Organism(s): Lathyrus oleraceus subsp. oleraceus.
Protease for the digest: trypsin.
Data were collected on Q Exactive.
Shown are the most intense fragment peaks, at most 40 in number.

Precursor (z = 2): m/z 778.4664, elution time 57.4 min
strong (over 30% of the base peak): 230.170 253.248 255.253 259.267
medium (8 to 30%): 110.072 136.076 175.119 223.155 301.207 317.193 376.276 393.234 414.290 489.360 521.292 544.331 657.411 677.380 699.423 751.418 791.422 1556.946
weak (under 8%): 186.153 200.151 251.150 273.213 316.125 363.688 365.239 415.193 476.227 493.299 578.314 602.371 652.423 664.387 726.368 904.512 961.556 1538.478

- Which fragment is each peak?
  136.076 imm Y, 230.170 cleaved tag, 365.239 a1+, 376.276 y1+, 393.234 b1+, 489.360 y2+, 493.299 a2+, 521.292 b2+, 578.314 b3+, 652.423 y3+, 677.380 b4+, 791.422 b5+, 904.512 b6+

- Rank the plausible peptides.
  * [+229.1629]-YQGVNLYLK[+229.1629] (99%)
Apparently also in the isolation window: [+229.1629]-GGLSIISPPEK[+229.1629] (2+), giving 544.331 b4+, 602.371 y3+, 657.411 b5+, 699.423 y4+